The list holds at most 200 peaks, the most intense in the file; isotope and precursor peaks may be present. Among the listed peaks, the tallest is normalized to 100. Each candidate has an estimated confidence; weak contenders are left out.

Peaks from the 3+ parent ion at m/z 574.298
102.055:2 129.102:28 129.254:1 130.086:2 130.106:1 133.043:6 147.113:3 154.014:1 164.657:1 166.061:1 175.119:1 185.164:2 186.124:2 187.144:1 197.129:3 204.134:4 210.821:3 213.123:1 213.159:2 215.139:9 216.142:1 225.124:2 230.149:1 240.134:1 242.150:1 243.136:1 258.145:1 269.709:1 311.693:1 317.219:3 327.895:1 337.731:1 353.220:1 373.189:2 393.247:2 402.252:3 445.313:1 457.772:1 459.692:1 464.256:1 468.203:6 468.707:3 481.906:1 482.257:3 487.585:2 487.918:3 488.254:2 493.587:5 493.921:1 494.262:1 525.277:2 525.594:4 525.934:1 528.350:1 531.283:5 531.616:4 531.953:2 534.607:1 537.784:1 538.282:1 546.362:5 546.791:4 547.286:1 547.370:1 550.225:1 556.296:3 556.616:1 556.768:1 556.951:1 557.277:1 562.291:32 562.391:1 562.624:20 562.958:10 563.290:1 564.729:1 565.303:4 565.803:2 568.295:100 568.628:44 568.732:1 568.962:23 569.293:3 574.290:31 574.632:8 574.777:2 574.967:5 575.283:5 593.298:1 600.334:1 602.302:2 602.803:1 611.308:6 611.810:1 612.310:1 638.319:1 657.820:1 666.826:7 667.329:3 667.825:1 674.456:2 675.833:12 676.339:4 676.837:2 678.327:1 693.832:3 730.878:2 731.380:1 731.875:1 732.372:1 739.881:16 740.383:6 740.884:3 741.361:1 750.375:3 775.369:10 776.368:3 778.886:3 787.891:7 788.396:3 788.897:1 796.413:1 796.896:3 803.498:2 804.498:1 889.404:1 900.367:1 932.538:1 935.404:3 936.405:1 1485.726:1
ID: ELKEEC[+57.0215]EEKTKLGK
Match probability: 0.99
Elemental formula: C72H125N19O27S
Calculated monoisotopic mass: 1719.8713 Da
Intensity explained: 65%
Bond coverage: 13 of 13
Residues whose order the peaks leave open: none
Fragment matches:
102.06: a1
129.10: y1-H2O
130.09: y1-NH3
130.11: y1-H2O 13C
133.04: imm C(cam)
147.11: y1
186.12: y2-H2O
204.13: y2
215.14: a2
216.14: a2 13C
225.12: b2-H2O
230.15: int KT
240.13: int KE-H2O
243.14: b2
258.15: int KE
317.22: y3
337.73: y6++
353.22: b3-H2O
393.25: y7-H2O++
402.25: y7++
445.31: y4
457.77: y8-H2O++
482.26: b4-H2O
493.59: y12+++
493.92: y12+++ 13C
528.35: y5-H2O
531.28: y13+++
531.62: y13+++ 13C
531.95: y13+++ 13C2
537.78: y9-H2O++
538.28: y9-NH3++
546.36: y5
546.79: y9++
547.37: y5 13C
568.30: parent-H2O+++
568.63: parent-H2O+++ 13C
568.96: parent-H2O+++ 13C2
569.29: parent-H2O+++ 13C3
602.30: y10-H2O++
602.80: y10-H2O++ 13C
611.31: y10++
611.81: y10++ 13C
612.31: y10++ 13C2
666.83: y11-H2O++
667.33: y11-H2O++ 13C
667.83: y11-H2O++ 13C2
674.46: y6
675.83: y11++
676.34: y11++ 13C
676.84: y11++ 13C2
693.83: b11-H2O++
730.88: y12-H2O++
731.38: y12-H2O++ 13C
739.88: y12++
740.38: y12++ 13C
740.88: y12++ 13C2
750.38: b12-H2O++
778.89: b13-H2O++
787.89: b13++
788.40: b13++ 13C
788.90: b13++ 13C2
803.50: y7
804.50: y7 13C
932.54: y8
Probably co-isolated: VLC[+57.0215]PSNSSQR/2 at m/z 574.28, with y1 175.12, b2 213.16, b3 373.19, b5 557.28, y7 775.37, y8 935.40

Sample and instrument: organism=Homo sapiens. Sample details: material: cultured breast cancer cells. Protein digestion was performed with trypsin. The data were collected using HCD fragmentation.